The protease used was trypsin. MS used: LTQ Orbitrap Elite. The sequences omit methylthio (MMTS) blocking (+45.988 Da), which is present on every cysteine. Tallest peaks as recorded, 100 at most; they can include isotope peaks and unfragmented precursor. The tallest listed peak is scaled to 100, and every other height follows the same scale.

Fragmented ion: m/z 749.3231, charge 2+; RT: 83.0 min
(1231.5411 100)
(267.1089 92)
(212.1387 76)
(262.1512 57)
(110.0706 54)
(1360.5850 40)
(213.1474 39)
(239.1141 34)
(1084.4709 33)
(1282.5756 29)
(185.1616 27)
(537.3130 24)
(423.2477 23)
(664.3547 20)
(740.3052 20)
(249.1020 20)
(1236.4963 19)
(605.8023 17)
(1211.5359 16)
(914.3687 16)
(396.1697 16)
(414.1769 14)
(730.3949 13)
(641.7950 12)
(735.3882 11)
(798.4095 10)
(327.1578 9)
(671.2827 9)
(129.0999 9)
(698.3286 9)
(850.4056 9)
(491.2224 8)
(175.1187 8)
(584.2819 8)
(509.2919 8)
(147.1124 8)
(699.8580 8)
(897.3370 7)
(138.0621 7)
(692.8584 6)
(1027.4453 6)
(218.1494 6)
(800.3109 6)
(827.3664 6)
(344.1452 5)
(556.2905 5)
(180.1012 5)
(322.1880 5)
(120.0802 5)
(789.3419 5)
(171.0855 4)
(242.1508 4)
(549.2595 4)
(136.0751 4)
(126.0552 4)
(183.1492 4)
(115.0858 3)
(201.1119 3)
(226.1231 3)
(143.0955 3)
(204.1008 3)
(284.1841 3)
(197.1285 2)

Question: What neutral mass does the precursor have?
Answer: In daltons, 1496.632, from (m/z − 1.00728) × 2.

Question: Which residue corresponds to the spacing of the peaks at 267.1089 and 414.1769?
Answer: The gap comes to 147.0680. The residue that fits is phenylalanine (F), residue mass 147.0684.

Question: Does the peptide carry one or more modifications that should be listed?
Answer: No modifications to list.

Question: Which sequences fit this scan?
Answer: HEFGLNEYMDSR (prob. 0.99)

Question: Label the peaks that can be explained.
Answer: 175.1187 = y1, 262.1512 = y2, 671.2827 = y5, 914.3687 = y7, 1027.4453 = y8, 1084.4709 = y9, 1231.5411 = y10, 1360.5850 = y11, 267.1089 = b2, 414.1769 = b3, 584.2819 = b5, 698.3286 = b6, 827.3664 = b7, 1236.4963 = b10, 897.3370 = y7-NH3, 396.1697 = b3-H2O, 239.1141 = a2, 556.2905 = a5, 110.0706 = Imm-H, 120.0802 = Imm-F, 136.0751 = Imm-Y

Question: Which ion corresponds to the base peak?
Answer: For m/z 1231.5411, the assignment is y10: the last 10 residues (FGLNEYMDSR), charge 1+.

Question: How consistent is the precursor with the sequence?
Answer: The m/z should be 749.3250 in theory, so the error is -2.5 ppm.